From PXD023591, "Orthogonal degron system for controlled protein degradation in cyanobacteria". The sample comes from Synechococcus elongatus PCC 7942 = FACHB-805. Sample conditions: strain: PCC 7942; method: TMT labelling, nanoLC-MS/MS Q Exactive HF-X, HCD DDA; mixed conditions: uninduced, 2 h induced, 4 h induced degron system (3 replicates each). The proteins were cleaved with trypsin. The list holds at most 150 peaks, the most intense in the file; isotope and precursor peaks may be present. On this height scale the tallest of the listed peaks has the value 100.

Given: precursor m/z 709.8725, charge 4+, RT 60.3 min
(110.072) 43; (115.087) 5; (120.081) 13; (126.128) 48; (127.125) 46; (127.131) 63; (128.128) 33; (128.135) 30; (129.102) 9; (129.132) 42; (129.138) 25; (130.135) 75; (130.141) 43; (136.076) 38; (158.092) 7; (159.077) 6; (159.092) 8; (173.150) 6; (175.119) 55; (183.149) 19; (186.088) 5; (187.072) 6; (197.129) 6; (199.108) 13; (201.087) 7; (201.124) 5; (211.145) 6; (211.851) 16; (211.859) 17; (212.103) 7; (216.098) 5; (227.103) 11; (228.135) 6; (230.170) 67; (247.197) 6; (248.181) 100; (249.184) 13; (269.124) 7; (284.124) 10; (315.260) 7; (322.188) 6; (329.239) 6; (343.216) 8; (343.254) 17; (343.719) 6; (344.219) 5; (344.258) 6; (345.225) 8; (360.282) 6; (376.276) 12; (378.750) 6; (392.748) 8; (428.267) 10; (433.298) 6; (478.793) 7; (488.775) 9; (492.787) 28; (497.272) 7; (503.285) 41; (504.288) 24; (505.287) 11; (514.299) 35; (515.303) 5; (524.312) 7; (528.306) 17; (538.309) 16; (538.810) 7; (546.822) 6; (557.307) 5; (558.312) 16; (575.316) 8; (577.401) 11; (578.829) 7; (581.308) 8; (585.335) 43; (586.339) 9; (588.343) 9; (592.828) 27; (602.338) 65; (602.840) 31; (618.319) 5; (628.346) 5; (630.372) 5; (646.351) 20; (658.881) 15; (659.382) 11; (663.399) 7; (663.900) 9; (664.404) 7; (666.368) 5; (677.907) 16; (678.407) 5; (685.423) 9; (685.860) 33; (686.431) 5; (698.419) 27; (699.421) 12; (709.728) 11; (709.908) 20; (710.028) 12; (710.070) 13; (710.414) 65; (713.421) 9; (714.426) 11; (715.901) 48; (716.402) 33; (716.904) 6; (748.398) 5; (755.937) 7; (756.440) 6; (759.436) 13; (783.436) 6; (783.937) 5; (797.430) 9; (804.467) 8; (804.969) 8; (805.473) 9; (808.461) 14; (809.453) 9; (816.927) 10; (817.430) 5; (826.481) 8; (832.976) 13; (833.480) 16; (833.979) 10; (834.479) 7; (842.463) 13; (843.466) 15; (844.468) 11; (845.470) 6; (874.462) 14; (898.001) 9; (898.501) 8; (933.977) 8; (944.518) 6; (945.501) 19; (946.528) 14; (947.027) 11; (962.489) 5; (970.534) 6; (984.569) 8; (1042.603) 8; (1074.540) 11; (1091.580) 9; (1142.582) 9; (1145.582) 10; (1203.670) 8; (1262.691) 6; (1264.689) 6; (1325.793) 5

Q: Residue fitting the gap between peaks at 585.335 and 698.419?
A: The gap equals 113.084 and corresponds to leucine or isoleucine (L/I), which has a residue mass of 113.084.

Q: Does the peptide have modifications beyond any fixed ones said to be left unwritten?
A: Yes, namely a TMT 6/10/11-plex tag on the N-terminus.

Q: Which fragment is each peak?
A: 126.128 [tag reporter]; 127.125 [tag reporter]; 127.131 [tag reporter]; 128.128 [tag reporter]; 128.135 [tag reporter]; 129.132 [tag reporter]; 129.138 [tag reporter]; 130.135 [tag reporter]; 130.141 [tag reporter]; 136.076 [imm(Y)]; 158.092 [y_1-NH3+]; 175.119 [y_1+]; 230.170 [tag ion]; 322.188 [b_3++]; 488.775 [b_6++]; 497.272 [y_4-NH3+]; 514.299 [y_4+]; 515.303 [y_4+ 13C]; 538.309 [b_7++]; 538.810 [b_7++ 13C]; 585.335 [y_5+]; 586.339 [y_5+ 13C]; 602.338 [b_8++]; 602.840 [b_8++ 13C]; 658.881 [b_9++]; 659.382 [b_9++ 13C]; 698.419 [y_6+]; 699.421 [y_6+ 13C]; 715.901 [b_10++]; 716.402 [b_10++ 13C]; 716.904 [b_10++ 13C2]; 797.430 [b_11++]; 808.461 [y_7-H2O+]; 809.453 [y_7-NH3+]; 826.481 [y_7+]; 933.977 [b_14++]; 962.489 [b_15++]; 970.534 [y_9+]; 1142.582 [y_11+]; 1203.670 [b_8+]

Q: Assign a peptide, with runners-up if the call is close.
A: [+229.1629]-QREGIYVQINYTGDGSQIAPLER (0.99)
Probable second peptide in the scan: [+229.1629]-REAVVAEAEADIATEVAR, charge 3, m/z 710.39; its peaks: 345.225 [y_3+]; 575.316 [y_5+]; 646.351 [y_6+]; 685.423 [b_4+]; 759.436 [y_7+]; 874.462 [y_8+]; 945.501 [y_9+]; 984.569 [b_7+]; 1074.540 [y_10+]; 1145.582 [y_11+]